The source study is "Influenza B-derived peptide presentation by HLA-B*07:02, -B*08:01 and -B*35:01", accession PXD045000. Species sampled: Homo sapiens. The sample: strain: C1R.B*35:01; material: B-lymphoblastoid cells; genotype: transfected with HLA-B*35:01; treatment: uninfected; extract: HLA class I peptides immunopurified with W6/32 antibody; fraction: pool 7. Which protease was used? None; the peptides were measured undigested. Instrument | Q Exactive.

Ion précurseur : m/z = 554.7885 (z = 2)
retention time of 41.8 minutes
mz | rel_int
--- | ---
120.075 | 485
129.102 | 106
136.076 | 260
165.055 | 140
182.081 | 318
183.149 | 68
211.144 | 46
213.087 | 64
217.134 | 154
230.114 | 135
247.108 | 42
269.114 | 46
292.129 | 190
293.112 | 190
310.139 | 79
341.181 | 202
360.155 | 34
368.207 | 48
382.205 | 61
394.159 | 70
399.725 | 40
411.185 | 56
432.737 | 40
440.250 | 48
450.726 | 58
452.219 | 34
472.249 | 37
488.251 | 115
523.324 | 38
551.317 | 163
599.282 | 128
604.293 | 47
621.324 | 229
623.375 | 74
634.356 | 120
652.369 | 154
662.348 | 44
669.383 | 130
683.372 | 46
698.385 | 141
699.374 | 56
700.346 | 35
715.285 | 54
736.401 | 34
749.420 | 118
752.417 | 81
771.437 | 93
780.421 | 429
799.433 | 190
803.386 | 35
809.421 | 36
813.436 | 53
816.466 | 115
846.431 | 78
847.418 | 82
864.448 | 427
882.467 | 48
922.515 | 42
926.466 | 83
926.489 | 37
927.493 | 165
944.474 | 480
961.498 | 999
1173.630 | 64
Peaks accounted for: 182.081 y1 +Y | 310.139 y2 +Q | 411.185 y3 +T | 621.324 y5 +PI | 749.420 y6 +K | 864.448 y7 +D | 961.498 y8 +P | 360.155 b3 +FPD | 488.251 b4 +K | 698.385 b6 +PI | 799.433 b7 +T | 927.493 b8 +Q | 292.129 y2-H2O | 293.112 y2-NH3 | 394.159 y3-NH3 | 604.293 y5-NH3 | 846.431 y7-H2O | 847.418 y7-NH3 | 944.474 y8-NH3 | 472.249 y8-H2O++ | 341.181 b6-NH3++ | 217.134 a2 | 771.437 a7 | 183.149 int. PI-CO | 211.144 int. PI | 213.087 int. PD | 230.114 int. TQ | 440.250 int. PITQ | 551.317 int. PDKPI | 652.369 int. PDKPIT | 136.076 imm. Y
Top hit: FPDKPITQY [almost certain]
Mods: none
Theoretical neutral mass: 1107.5601 Da
Mass error: +2.2 ppm
Intensity explained: 65%
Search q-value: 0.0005
Protein match: Dolichyl-diphosphooligosaccharide--protein glycosyltransferase 48 kDa subunit (DDOST, P39656)
Neutral mass: 1107.562 Da